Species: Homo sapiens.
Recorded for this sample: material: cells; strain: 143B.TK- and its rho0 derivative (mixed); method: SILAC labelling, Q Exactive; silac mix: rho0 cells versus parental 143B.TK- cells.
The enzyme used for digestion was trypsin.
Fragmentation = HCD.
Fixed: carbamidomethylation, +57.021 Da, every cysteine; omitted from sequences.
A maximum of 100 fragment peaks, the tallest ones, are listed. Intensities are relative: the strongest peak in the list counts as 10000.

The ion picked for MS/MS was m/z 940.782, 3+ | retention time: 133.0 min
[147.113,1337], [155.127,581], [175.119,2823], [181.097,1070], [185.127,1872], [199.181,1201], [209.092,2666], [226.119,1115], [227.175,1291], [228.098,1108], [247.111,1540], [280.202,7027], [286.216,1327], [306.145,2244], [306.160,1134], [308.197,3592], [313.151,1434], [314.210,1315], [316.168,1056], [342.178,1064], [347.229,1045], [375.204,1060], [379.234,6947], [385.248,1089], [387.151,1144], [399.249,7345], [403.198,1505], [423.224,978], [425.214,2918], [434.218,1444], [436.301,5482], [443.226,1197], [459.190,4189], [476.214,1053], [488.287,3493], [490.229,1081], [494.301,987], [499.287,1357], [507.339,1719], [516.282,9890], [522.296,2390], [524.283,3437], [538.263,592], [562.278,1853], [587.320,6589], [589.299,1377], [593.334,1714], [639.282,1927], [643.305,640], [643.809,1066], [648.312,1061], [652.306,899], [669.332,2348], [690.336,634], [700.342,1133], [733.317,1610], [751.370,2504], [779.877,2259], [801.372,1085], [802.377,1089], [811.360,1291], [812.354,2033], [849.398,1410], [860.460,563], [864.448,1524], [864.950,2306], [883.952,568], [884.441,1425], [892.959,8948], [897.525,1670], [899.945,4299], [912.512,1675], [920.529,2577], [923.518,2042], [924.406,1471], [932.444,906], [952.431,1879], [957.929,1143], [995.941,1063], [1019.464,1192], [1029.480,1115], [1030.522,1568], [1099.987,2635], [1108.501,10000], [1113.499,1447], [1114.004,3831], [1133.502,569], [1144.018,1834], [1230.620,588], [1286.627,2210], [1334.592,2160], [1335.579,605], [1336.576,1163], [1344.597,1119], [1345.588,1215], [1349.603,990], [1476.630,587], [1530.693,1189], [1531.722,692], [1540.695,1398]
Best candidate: Q(+0.98)PPPLAPQSPQGGVMGGSNSNQQQQMR (confidence 60%); else QPPPLAPQSPQGGVMGGSNSNQQQQMR picked at isotope +1 (confidence 40%)
Either deamidation, or the instrument picked a heavier isotope.
From protein: Transcriptional coactivator YAP1 (YAP1, P46937)
Taxon: Homo sapiens
Ions assigned (top candidate):
- 175.119: y1+
- 306.160: y2+
- 434.218: y3+
- 562.278: y4+
- 690.336: y5+
- 932.444: y7+
- 1019.464: y8+
- 1133.502: y9+
- 639.282: y11++
- 1334.592: y12+
- 733.317: y13++
- 811.360: y15++
- 952.431: y18++
- 995.941: y19++
- 1108.501: y21++
- 1144.018: y22++
- 801.372: y6-NH3+
- 1099.987: y21-NH3++
- 209.092: b2-H2O+
- 306.145: b3-H2O+
- 403.198: b4-H2O+
- 516.282: b5-H2O+
- 587.320: b6-H2O+
- 308.197: int PPL
- 313.151: int PQS
- 342.178: int QGGV
- 379.234: int PPLA
- 538.263: int PQSPQ
- 802.377: y6-NH3+ isotope